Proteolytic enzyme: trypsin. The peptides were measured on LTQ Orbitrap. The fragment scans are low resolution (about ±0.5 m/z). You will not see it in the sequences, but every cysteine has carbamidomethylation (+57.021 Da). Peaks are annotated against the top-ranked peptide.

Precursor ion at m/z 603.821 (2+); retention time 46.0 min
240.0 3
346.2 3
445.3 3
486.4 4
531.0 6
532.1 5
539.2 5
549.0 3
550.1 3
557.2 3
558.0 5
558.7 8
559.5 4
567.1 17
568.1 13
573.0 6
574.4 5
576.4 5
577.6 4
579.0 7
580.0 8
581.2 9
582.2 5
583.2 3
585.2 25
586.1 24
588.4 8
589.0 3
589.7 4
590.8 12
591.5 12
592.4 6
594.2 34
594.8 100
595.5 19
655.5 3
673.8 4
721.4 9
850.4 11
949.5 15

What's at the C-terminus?
That is lysine (K).

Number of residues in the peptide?
The peptide has 10 residues.

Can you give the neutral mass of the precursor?
It is 1205.627 Da, since (m/z − 1.00728) × 2 gives that value.

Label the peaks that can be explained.
240.0 is b2-H2O, 346.2 is y3, 445.3 is y4, 486.4 is b4, 574.4 is y5, 594.8 is precursor-H2O^2, 721.4 is y6, 850.4 is y7, 949.5 is y8

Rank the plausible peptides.
EKVEFEVAQK
Probability: 0.99
Could also be: none in contention

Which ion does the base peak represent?
mz=594.8; ion=precursor-H2O^2; description=the whole peptide after loss of water